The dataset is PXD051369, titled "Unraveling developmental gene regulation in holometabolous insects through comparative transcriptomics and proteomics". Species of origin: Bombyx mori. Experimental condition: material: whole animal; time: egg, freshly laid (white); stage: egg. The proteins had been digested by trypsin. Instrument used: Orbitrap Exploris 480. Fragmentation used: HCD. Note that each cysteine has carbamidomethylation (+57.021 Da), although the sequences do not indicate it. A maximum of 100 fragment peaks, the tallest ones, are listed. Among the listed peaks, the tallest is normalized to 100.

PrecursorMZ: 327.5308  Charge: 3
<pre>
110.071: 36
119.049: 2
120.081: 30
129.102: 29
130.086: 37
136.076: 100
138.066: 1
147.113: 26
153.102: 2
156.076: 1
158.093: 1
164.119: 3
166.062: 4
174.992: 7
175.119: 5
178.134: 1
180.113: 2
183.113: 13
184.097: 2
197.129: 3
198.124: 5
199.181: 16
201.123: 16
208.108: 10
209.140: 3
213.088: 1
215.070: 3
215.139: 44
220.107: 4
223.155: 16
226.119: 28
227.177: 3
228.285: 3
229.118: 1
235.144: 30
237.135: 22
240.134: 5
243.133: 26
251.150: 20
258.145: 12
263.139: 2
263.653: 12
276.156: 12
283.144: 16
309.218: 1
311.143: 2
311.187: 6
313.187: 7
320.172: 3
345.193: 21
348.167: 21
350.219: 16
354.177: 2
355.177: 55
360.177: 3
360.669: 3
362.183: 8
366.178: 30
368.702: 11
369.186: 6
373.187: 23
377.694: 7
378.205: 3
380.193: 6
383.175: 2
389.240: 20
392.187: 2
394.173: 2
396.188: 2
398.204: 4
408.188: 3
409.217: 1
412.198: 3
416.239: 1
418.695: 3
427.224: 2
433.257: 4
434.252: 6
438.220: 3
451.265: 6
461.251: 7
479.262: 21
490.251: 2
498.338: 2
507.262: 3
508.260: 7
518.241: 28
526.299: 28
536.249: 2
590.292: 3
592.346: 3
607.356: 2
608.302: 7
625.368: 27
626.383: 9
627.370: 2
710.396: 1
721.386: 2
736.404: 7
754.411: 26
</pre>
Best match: ILEVHIEK
Match confidence: 99%
Modifications: none | Chemical formula: C45H77N11O13 | Precursor error: +0.3 ppm | Intensity explained: 38% | Bonds covered: 7 of 7 | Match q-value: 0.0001 | Source protein: DnaJ-1 (C7AQY9) | Position in protein: 214-221 | Observed mass: 979.571 Da
Explained peaks:
m/z 110.071: H immonium
m/z 129.102: y1-H2O+
m/z 130.086: y1-NH3+
m/z 147.113: y1+
m/z 199.181: a2+
m/z 227.177: b2+
m/z 258.145: y2-H2O+
m/z 263.653: y4++
m/z 276.156: y2+
m/z 313.187: y5++
m/z 348.167: internal EVH-H2O
m/z 350.219: internal VHI
m/z 362.183: internal HIE-H2O
m/z 366.178: internal EVH
m/z 368.702: y6-H2O++
m/z 380.193: internal HIE
m/z 389.240: y3+
m/z 434.252: y7++
m/z 479.262: internal LEVH
m/z 526.299: y4+
m/z 592.346: b5+
m/z 607.356: y5-H2O+
m/z 625.368: y5+
m/z 736.404: y6-H2O+
m/z 754.411: y6+